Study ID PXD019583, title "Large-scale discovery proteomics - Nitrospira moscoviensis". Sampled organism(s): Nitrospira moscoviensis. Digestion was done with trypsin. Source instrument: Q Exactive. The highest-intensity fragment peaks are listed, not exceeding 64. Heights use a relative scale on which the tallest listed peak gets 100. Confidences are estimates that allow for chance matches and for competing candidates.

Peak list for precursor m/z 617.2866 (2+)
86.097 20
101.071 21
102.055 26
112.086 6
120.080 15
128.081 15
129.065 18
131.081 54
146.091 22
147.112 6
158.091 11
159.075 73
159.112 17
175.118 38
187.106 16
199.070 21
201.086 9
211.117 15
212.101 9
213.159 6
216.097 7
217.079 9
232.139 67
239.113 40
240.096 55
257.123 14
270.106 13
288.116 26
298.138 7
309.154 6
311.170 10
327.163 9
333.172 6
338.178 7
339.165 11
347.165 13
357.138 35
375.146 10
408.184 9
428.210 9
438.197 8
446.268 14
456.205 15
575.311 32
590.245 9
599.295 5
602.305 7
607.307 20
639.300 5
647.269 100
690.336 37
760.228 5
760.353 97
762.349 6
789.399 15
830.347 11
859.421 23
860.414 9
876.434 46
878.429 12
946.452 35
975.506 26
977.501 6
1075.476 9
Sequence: SAESVLGNEDGR
Estimated confidence: firm
PTMs: none
Formula: C48H80N16O22
Calculated monoisotopic mass: 1232.5633 Da
Explained intensity: 56%
From protein: Phosphoribosylformylglycinamidine synthase subunit PurQ (purQ, A0A0K2G9V6)
Residues: 207-218
Measured neutral mass: 1232.559 Da
Order not fixed by the main ion series: S1-A2, N8-E9
Fragment annotation: 86.097 L/I immonium, 102.055 E immonium, 112.086 R-NH3 immonium, 131.081 a(2), 158.091 y(1)-NH3, 159.075 b(2), 159.112 int(SV-CO), 175.118 y(1), 187.106 int(SV), 199.070 int(ES-H2O), 201.086 int(AE), 213.159 int(VL), 217.079 int(ES), 232.139 y(2), 270.106 b(3)-H2O, 288.116 b(3), 347.165 y(3), 357.138 b(4)-H2O, 375.146 b(4), 456.205 b(5)-H2O, 590.245 y(5), 647.269 y(6), 760.353 y(7), 859.421 y(8), 946.452 y(9)
Looks chimeric with: QQVSVDEATVR/2 at m/z 616.31, with 257.123 b(2), 446.268 y(4), 575.311 y(5), 690.336 y(6), 789.399 y(7), 876.434 y(8), 975.506 y(9)